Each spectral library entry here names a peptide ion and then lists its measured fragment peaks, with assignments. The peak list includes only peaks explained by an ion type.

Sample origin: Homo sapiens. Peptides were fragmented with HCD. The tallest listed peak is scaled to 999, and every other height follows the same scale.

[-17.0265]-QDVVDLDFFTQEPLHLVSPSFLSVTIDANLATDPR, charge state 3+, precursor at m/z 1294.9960
175.120 27 y(1)
272.173 999 y(2)
314.151 39 internal PSF-H2O
326.136 48 b(3)
332.163 30 internal PSF
387.200 115 y(3)
397.211 59 a(4)
425.206 176 b(4)
443.214 30 internal VDLD
445.247 48 internal PSFL
488.248 146 y(4)
532.281 97 internal PSFLS
540.233 331 b(5)
559.286 170 y(5)
647.390 28 internal PLHLVS
653.315 229 b(6)
672.371 59 y(6)
768.340 179 b(7)
786.415 128 y(7)
857.451 155 y(8)
899.980 15 y(17)-H2O 2+
908.979 132 y(17) 2+
915.411 167 b(8)
952.497 108 y(18) 2+
972.478 376 y(9)
1062.485 94 b(9)
1085.563 210 y(10)
1163.541 42 b(10)
1186.611 515 y(11)
1232.181 86 y(23) 2+
1285.677 113 y(12)
1296.699 66 y(24) 2+
1340.172 15 b(24)-H2O 2+
1372.712 213 y(13)
1411.238 38 y(26) 2+
1411.743 101 y(26) 2+ isotope
1420.630 76 b(12)
1484.768 26 y(27) 2+
1615.827 53 y(29) 2+
1662.858 44 b(30) 2+
1903.970 26 y(18)
1979.995 172 b(17)
2050.008 23 b(18)-NH3
2067.020 135 b(18)
Chance of being right: 0.99

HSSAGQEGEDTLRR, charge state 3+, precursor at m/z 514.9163
110.072 697 H immonium
112.088 14 R-NH3 immonium
159.077 16 internal SA
175.120 145 y(1)
197.105 40 a(2)
207.089 37 b(2)-H2O
225.099 219 b(2)
273.181 176 y(4) 2+
314.194 28 y(2)-NH3
330.695 69 y(5) 2+
383.170 27 b(4)
423.728 121 y(7) 2+
427.282 14 y(3)-NH3
440.194 16 b(5)
508.912 642 precursor-H2O 3+
528.331 30 y(4)-NH3
545.355 78 y(4)
550.240 13 b(6)-H2O
568.250 30 b(6)
580.789 90 y(10) 2+
616.310 101 y(11) 2+
643.356 18 y(5)-NH3
651.315 43 y(12)-NH3 2+
659.825 541 y(12) 2+
684.819 16 b(13) 2+
694.332 89 y(13)-H2O 2+
697.298 34 b(7)
703.341 999 y(13) 2+
829.417 54 y(7)-NH3
846.447 14 y(7)
958.469 49 y(8)-NH3
998.386 28 b(10)
Chance of being right: 0.99

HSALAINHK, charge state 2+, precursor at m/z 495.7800
110.071 999 H immonium
129.102 96 y(1)-H2O
130.086 33 y(1)-NH3
147.112 105 y(1)
197.103 65 a(2)
207.087 25 b(2)-H2O
225.097 429 b(2)
252.107 40 internal NH
266.160 76 y(2)-H2O
284.170 119 y(2)
296.134 84 b(3)
381.185 29 y(3)-NH3
398.214 83 y(3)
409.218 75 b(4)
413.718 33 b(8)-H2O 2+
422.722 92 b(8) 2+
480.255 98 b(5)
486.770 419 precursor-H2O 2+
511.297 34 y(4)
582.334 98 y(5)
593.341 91 b(6)
679.391 35 a(7)
689.368 91 b(7)-H2O
695.416 62 y(6)
707.383 194 b(7)
749.436 28 y(7)-NH3
766.458 245 y(7)
836.459 81 y(8)-NH3
844.439 33 b(8)
853.482 337 y(8)
Chance of being right: 0.90

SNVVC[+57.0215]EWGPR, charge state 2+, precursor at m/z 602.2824
133.043 45 C(cam) immonium
159.092 84 W immonium
174.087 46 a(2)
175.119 123 y(1)
185.055 95 b(2)-NH3
202.082 999 b(2)
255.145 28 y(2)-NH3
272.170 51 y(2)
273.156 51 a(3)
283.140 25 b(3)-H2O
284.125 60 b(3)-NH3
290.080 25 internal C[+57.0215]E
301.150 358 b(3)
312.165 22 y(3)-NH3
329.193 123 y(3)
515.274 170 y(4)
644.313 75 y(5)
804.346 644 y(6)
903.410 554 y(7)
1002.474 171 y(8)
Chance of being right: 0.99